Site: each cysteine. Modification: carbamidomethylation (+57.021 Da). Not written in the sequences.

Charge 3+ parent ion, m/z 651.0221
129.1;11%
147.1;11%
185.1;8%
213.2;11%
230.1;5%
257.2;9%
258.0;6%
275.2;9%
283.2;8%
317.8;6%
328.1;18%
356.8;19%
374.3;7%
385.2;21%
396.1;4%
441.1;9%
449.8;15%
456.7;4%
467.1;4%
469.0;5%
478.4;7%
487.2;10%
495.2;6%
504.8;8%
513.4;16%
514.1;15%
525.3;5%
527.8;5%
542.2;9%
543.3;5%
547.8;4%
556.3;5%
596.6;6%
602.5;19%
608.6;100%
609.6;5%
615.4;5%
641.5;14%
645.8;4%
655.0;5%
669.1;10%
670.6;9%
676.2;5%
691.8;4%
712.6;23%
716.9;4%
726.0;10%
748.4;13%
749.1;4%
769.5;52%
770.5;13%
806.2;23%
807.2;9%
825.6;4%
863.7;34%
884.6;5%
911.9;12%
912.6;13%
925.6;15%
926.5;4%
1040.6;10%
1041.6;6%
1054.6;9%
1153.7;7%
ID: GAPDDLTKLNGVGPQLVQK picked at isotope +1, probability 90%
Modified residues: none
Molecular formula: C85H144N24O28
Theoretical neutral mass: 1949.0582 Da
Matched intensity: 37%
Backbone bonds with an ion: 13 of 18
Observed mass: 1950.044 Da (M+1 peak)
Residues whose order the peaks leave open: G1-A2, P3-D5, K8-N10
Fragment ions:
y_7: 769.5
y_6: 712.6
y_7++: 385.2
y_6++: 356.8
b_10++: 513.4
y_9: 925.6
y_7 13C: 770.5
y_14++: 748.4
y_17++: 911.9
b_2: 129.1
y_1: 147.1
y_4: 487.2
b_11++: 542.2
y_2-H2O: 257.2
y_2: 275.2
b_7: 670.6
y_3: 374.3
y_5: 615.4
y_9 13C: 926.5
y_13++: 691.8

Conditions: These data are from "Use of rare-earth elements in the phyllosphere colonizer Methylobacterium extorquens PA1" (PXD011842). The sample derives from Methylorubrum extorquens PA1. The study examines how rare-earth elements such as La3+ regulate methanol dehydrogenases and other proteins in the phyllosphere bacterium Methylobacterium extorquens PA1. Proteomes of bacteria recovered from Arabidopsis thaliana leaves (in planta) were compared with those of bacteria grown on plates, and La3+-regulated proteins were identified in defined media. Experimental condition: strain: PA1; material: bacterial cells. Proteolysis was carried out with trypsin. Acquired on Orbitrap Fusion with HCD. Fragment m/z values are accurate only to about 0.5.